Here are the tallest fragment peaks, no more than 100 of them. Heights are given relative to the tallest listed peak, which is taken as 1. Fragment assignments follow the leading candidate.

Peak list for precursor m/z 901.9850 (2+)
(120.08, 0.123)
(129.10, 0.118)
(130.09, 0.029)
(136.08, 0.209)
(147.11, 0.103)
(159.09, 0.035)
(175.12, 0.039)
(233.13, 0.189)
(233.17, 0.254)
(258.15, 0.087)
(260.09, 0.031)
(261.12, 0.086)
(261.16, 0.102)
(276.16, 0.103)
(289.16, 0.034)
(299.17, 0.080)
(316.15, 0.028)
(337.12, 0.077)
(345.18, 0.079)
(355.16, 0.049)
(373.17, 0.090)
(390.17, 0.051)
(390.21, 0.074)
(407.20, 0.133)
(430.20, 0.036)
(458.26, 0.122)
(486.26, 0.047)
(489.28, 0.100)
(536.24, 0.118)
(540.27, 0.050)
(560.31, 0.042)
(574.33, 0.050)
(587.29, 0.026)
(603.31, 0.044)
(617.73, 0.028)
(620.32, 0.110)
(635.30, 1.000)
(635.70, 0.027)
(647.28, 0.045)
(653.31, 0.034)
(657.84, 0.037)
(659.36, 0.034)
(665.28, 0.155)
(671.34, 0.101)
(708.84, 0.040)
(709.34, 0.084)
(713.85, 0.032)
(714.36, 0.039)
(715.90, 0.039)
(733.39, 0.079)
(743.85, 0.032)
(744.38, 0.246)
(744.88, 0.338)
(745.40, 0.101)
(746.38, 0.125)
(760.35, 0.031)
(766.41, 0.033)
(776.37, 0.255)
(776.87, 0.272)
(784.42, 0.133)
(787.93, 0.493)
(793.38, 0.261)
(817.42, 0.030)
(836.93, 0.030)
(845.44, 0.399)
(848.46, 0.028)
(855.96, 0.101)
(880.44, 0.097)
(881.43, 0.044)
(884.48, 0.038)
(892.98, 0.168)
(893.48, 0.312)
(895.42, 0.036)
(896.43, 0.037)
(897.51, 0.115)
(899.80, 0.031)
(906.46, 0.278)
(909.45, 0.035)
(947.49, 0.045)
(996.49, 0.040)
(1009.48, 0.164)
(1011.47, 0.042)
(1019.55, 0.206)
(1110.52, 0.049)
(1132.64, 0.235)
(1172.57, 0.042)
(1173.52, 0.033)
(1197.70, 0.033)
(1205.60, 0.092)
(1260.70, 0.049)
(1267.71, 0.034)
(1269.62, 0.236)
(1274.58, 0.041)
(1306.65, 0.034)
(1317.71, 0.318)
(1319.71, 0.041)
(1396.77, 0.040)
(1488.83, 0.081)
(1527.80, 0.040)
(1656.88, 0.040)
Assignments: 147.11 -> y1 +K, 276.16 -> y2 +E, 407.20 -> y3 +M, 536.24 -> y4 +E, 665.28 -> y5 +E, 793.38 -> y6 +K, 906.46 -> y7 +L, 1019.55 -> y8 +I, 1132.64 -> y9 +L, 1260.70 -> y10 +Q, 1317.71 -> y11 +G, 659.36 -> y11^2, 715.90 -> y12^2 +L, 787.93 -> y14^2 +SG, 845.44 -> y15^2 +N[+0.9840], 316.15 -> b3 +LN[+0.9840]S, 373.17 -> b4 +G, 486.26 -> b5 +L, 671.34 -> b7 +GQ, 784.42 -> b8 +L, 897.51 -> b9 +I, 1396.77 -> b13, 1527.80 -> b14 +M, 129.10 -> y1-H2O, 130.09 -> y1-NH3, 258.15 -> y2-H2O, 390.17 -> y3-NH3, 647.28 -> y5-H2O, 836.93 -> y15-NH3^2, 355.16 -> b4-H2O, 766.41 -> b8-H2O, 345.18 -> a4, 458.26 -> a5, 892.98 -> precursor-H2O^2, 893.48 -> precursor-NH3^2, 260.09 -> internal-N[+0.9840]SG, 299.17 -> internal-LGQ
Leading candidate: LN[+0.9840]SGLGQLILKEEMEK
Posterior probability: 99%
PTMs: deamidation on N2 | Molecular formula: C78H135N19O27S | Calculated mass: 1801.9496 Da | Mass error: +3.3 ppm | Cleavages seen: 15 of 15 | Protein: Actin-binding LIM protein 1 (ABLIM1, O14639) | Organism: Homo sapiens | Residues the ladder does not order: none

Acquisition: The sample originates from Homo sapiens. Proteins were digested with trypsin. Fragmentation mode: HCD.